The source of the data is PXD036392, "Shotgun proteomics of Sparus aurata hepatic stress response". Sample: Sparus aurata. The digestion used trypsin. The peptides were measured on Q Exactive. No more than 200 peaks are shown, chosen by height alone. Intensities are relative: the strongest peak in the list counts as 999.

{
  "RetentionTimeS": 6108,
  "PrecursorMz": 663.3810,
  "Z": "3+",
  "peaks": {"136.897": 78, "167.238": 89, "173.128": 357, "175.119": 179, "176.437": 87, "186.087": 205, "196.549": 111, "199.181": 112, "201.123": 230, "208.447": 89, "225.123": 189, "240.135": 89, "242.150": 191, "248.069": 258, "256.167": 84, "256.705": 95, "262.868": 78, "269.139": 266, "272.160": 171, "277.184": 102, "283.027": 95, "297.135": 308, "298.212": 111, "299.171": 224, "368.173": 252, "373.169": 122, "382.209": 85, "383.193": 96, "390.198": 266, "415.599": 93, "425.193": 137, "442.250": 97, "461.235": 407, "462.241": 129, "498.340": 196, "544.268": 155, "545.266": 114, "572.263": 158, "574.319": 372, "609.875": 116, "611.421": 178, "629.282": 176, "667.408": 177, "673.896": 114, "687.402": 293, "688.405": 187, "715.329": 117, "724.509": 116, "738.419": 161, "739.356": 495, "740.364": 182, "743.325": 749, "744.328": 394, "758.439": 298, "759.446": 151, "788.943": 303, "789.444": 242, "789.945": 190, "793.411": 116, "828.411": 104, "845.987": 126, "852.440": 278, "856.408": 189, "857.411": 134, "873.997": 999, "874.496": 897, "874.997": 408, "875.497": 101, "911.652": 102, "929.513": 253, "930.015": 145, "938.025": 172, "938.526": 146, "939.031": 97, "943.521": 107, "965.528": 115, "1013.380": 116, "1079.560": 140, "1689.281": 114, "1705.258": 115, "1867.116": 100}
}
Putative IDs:
- IQGLTEEERAHLLPLLR | 0.99
Mods: none; Formula: C88H150N26O26; Theoretical neutral mass: 1987.1215 Da; Backbone bonds with an ion: 10 of 16; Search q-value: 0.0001; From protein: Pterin-4-alpha-carbinolamine dehydratase (PCBD1, A0A671XME6); Precursor neutral mass: 1987.121 Da
Fragment annotation:
y1	175.12
b2-NH3	225.12
b2	242.15
int GLT	272.16
b3	299.17
y4	498.34
y5	611.42
y11^2	673.90
y6	724.51
y12^2	738.42
y13^2	788.94
y13^2 13C	789.44
y13^2 13C2	789.95
y15^2	874.00
y15^2 13C	874.50
y15^2 13C2	875.00
y15^2 13C3	875.50
y16-NH3^2	929.51
y16-NH3^2 13C	930.02
y16^2	938.03
y16^2 13C	938.53
y16^2 13C2	939.03